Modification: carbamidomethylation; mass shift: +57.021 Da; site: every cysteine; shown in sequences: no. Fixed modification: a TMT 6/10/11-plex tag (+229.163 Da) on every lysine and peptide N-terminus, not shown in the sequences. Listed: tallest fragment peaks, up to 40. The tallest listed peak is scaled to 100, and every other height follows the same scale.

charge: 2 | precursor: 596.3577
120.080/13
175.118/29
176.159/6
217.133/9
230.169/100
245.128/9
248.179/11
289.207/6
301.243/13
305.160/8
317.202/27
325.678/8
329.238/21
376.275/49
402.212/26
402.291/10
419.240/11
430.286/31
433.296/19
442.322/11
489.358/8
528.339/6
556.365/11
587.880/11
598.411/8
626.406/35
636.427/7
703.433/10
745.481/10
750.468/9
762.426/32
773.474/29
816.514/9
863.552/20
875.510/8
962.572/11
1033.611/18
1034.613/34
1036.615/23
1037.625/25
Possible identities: {"SLPVFPFR": "high"}
Molecular formula: C56[13C]4H91N12[15N]O12 | Calculated monoisotopic mass: 1190.7015 Da | Error: -0.5 ppm | Share of listed intensity explained: 52% | Backbone bonds with an ion: 5 of 7 | Residues the ladder does not order: P3-V4, P6-F7
Peak annotations:
- y1, 175.12
- y3, 419.24
- y6, 762.43
- y7, 875.51
- b1, 317.20
- b2, 430.29
- b4, 626.41
- b5, 773.47
- y2-NH3, 305.16
- y3-NH3, 402.21
- a1, 289.21
- a2, 402.29
- a4, 598.41
- a5, 745.48
- imm. F, 120.08
- cleaved tag, 230.17

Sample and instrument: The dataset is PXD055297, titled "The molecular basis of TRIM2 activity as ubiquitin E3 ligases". Organisms in this study: Homo sapiens and Mus musculus. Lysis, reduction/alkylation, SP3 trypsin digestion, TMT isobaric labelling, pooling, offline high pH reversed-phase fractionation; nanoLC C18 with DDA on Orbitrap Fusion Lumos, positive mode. Conditions of this sample: method: TMT isobaric labelling, high pH reversed-phase fractionation, nanoLC-MS/MS DDA; fraction: fraction 7. Digestion was done with trypsin. Spectra were acquired by HCD fragmentation.